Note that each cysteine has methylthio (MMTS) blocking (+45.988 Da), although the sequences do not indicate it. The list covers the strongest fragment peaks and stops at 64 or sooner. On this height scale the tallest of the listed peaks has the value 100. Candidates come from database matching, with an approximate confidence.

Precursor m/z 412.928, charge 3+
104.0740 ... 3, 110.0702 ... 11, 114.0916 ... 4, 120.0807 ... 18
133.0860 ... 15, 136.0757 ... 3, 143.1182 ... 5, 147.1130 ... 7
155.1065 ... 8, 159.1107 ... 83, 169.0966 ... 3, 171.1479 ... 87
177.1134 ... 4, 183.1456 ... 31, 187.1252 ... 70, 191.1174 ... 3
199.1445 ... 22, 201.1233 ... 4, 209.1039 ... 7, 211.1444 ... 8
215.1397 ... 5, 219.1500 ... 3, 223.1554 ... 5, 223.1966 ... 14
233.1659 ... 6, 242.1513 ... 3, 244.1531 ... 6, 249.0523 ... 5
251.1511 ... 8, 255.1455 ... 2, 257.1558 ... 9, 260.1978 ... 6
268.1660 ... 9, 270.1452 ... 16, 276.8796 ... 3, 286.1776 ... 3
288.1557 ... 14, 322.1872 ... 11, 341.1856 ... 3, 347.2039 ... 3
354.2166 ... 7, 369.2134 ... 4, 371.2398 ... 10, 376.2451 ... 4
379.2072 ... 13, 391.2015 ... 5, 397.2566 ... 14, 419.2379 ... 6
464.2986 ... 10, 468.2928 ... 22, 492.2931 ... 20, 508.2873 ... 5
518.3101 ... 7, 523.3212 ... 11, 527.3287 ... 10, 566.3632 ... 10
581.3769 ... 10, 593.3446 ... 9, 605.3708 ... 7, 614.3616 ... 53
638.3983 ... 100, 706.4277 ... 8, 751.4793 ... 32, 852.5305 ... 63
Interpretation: VVSVTIGLAHLK
Conf.: 99%
Calculated monoisotopic mass: 1235.7602 Da; Backbone bonds with an ion: 10 of 11; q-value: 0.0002; Organism: Arabidopsis thaliana; Neutral mass: 1235.762 Da; Order not fixed by the main ion series: none
Annotation:
| m/z | ion |
|---|---|
| 147.11 | y1 |
| 260.20 | y2 |
| 397.26 | y3 |
| 468.29 | y4 |
| 581.38 | y5 |
| 638.40 | y6 |
| 751.48 | y7 |
| 376.25 | y7²⁺ |
| 852.53 | y8 |
| 199.14 | b2 |
| 286.18 | b3 |
| 268.17 | b3-H2O |
| 171.15 | a2 |
| 201.12 | internal-VT |
| 209.10 | internal-AH |
| 215.14 | internal-TI |
| 223.16 | internal-HL-CO |
| 242.15 | internal-GLA |
| 251.15 | internal-HL |
| 270.15 | internal-SVT-H2O |
| 288.16 | internal-SVT |
| 322.19 | internal-LAH |
| 379.21 | internal-GLAH |
| 110.07 | H immonium |

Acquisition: The sample under study is from Arabidopsis thaliana. Experimental condition: extract: anti-GFP immunoprecipitation. The digestion used trypsin. Instrument used: Orbitrap Exploris 480.